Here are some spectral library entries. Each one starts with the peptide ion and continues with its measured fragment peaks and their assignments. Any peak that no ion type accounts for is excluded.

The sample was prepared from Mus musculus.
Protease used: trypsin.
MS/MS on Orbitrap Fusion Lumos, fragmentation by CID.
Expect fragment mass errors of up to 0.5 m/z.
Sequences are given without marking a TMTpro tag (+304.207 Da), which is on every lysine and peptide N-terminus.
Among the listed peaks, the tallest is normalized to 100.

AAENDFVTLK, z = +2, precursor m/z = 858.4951
451.26 37 y1
564.42 17 y2
665.48 22 y3
671.05 24 y9++
805.45 42 b5
849.69 100 p-H2O++
911.49 18 y5
1051.45 28 b7
1265.55 18 b9
ID confidence: 0.99

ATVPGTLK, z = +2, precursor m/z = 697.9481
376.22 12 b1
451.22 28 y1
477.21 17 b2
548.32 8 a3
558.26 18 b3-H2O
564.25 5 y2
576.29 64 b3
688.92 100 p-H2O++
722.38 6 y4
801.39 5 y5-H2O
819.55 91 y5
820.45 6 y5 13C
918.52 6 y6
944.46 7 b7
1019.61 11 y7
ID confidence: 0.99